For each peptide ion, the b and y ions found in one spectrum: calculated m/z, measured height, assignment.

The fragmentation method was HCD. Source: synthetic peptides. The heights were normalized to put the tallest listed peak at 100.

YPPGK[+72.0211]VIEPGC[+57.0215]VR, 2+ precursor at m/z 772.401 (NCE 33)
175.119   41 (y1)
261.123   100 (b2)
274.187   6 (y2)
415.198   13 (b4)
415.713   8 (y7++)
615.314   24 (b5)
714.382   18 (b6)
827.466   9 (b7)
956.509   9 (b8)
1186.625   44 (y10)

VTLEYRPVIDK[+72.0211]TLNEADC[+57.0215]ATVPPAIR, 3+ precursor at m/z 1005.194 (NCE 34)
175.119   13 (y1)
201.123   5 (b2)
277.176   3 (y5++)
288.203   3 (y2)
314.207   2 (b3)
443.250   2 (b4)
456.293   6 (y4)
536.313   8 (b9++)
553.346   100 (y5)
652.414   10 (y6)
753.462   17 (y7)
762.414   8 (b6)
763.885   4 (y14++)
824.499   7 (y8)
859.467   2 (b7)
922.494   3 (b15++)
958.536   4 (b8)
1071.620   8 (b9)
1186.647   12 (b10)
1386.763   7 (b11)
1487.810   5 (b12)
1600.895   5 (b13)
1843.980   2 (b15)

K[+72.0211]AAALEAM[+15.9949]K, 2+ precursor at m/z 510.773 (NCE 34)
147.113   15 (y1)
272.160   59 (b2)
294.148   34 (y2)
343.198   79 (b3)
365.185   40 (y3)
414.235   10 (b4)
494.228   20 (y4)
527.319   4 (b5)
607.312   25 (y5)
656.361   7 (b6)
678.349   39 (y6)
727.398   4 (b7)
749.386   100 (y7)
820.423   51 (y8)

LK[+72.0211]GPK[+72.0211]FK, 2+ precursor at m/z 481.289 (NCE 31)
147.113   9 (y1)
294.181   9 (y2)
314.207   22 (b2)
324.689   1 (y5++)
334.703   1 (b5++)
371.229   4 (b3)
408.237   1 (b6++)
424.747   19 (y6++)
468.282   1 (b4)
494.297   4 (y3)
591.350   16 (y4)
648.372   100 (y5)
668.398   1 (b5)
815.466   1 (b6)
848.488   30 (y6)